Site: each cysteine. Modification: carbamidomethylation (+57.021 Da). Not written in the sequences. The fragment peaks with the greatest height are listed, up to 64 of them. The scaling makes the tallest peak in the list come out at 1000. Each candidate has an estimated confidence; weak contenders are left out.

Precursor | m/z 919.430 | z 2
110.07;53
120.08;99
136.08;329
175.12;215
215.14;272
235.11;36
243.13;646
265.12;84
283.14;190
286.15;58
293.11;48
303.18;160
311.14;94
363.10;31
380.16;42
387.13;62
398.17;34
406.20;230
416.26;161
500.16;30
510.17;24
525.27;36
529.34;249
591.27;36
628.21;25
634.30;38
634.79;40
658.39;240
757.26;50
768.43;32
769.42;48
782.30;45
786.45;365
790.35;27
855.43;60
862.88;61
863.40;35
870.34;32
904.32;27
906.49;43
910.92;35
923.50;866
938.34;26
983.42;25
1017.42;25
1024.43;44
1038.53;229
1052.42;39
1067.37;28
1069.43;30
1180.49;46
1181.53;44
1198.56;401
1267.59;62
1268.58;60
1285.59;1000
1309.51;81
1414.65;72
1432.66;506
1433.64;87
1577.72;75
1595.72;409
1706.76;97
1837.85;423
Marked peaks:
mz,ion
175.12,y_1 +R
303.18,y_2 +Q
416.26,y_3 +L
529.34,y_4 +L
658.39,y_5 +E
786.45,y_6 +Q
923.50,y_7 +H
1038.53,y_8 +D
1198.56,y_9 +C
1285.59,y_10 +S
1432.66,y_11 +F
1595.72,y_12 +Y
862.88,y_13++ +E
243.13,b_2 +LE
406.20,b_3 +Y
1052.42,b_8
1309.51,b_10 +QE
286.15,y_2-NH3
768.43,y_6-H2O
769.42,y_6-NH3
1181.53,y_9-NH3
591.27,y_9-NH3++
1267.59,y_10-H2O
1268.58,y_10-NH3
634.30,y_10-H2O++
634.79,y_10-NH3++
1414.65,y_11-H2O
1577.72,y_12-H2O
1706.76,y_13-H2O
215.14,a_2
910.92,prec-NH3++
1837.85,prec
235.11,internal FS
265.12,internal EY-CO
283.14,internal YF-CO
293.11,internal EY
311.14,internal YF
363.10,internal SCD
398.17,internal YFS
500.16,internal SCDH
110.07,immonium H
120.08,immonium F
136.08,immonium Y
Proposed peptide: LEYFSCDHQELLQR
Conf.: 99%
Next best: none in contention
PTMs: only the fixed ones
Monoisotopic mass: 1836.8465 Da
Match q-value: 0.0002
Neutral mass: 1836.845 Da

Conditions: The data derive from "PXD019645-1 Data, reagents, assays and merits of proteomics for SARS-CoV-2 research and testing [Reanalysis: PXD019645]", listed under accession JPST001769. Proteins were subjected to digestion with trypsin. The experiment used Orbitrap Fusion Lumos as its mass spectrometer.